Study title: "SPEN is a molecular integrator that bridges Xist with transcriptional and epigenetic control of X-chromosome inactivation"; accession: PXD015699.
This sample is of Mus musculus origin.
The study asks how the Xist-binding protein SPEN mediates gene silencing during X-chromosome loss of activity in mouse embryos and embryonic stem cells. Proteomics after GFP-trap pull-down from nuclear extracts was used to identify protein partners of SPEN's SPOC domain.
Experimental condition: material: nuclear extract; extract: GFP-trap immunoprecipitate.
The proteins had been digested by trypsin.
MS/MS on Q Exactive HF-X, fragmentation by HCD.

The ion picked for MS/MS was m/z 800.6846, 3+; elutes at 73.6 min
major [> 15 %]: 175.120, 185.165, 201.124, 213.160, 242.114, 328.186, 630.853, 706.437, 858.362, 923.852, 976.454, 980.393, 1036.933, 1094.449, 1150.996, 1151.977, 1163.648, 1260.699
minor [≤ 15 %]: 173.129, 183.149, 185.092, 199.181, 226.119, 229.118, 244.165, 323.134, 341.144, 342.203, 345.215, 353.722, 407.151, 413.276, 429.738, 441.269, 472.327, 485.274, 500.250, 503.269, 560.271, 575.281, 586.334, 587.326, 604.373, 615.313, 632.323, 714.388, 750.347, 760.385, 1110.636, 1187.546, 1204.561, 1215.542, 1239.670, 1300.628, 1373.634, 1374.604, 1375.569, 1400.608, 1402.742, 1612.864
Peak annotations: 175.120 = y(1); 923.852 = y(13)^2+; 980.393 = y(14)^2+; 1036.933 = y(15)^2+; 1094.449 = y(16)^2+; 1150.996 = y(17)^2+; 213.160 = b(2); 328.186 = b(3); 441.269 = b(4); 1375.569 = y(10)-CH4SO; 185.165 = a(2); 413.276 = a(4); 342.203 = internal-LDI
Assignment: VLDILEDYCM[Oxidation]WRNYEYCR, fairly high, 90%
Modified residues: oxidation on M10
Elemental formula: C106H154N26O32S3
Monoisotopic mass: 2399.0385 Da
Precursor mass error: -2.7 ppm
Matched intensity: 41%
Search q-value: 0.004
Measured neutral mass: 2399.032 Da